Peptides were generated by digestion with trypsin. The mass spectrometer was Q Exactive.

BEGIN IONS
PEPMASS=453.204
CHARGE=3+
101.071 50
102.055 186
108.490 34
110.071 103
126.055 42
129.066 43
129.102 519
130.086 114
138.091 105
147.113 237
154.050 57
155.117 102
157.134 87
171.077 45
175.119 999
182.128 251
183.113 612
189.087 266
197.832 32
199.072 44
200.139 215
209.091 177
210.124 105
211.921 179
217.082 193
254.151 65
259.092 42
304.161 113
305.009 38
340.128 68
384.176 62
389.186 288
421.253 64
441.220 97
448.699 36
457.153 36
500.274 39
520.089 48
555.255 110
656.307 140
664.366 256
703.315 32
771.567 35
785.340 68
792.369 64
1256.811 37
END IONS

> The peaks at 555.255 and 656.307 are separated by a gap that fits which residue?
Gap 101.052: threonine (T), residue mass 101.048.

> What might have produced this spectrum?
QVSEEETNHER (prob. 99%)

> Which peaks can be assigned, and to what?
101.071 a(1) | 102.055 Imm-E | 110.071 Imm-H | 175.119 y(1) | 200.139 a(2) | 210.124 b(2)-H2O | 304.161 y(2) | 384.176 y(6)-H2O(2+) | 441.220 y(3) | 448.699 y(7)-H2O(2+) | 555.255 y(4) | 656.307 y(5) | 785.340 y(6)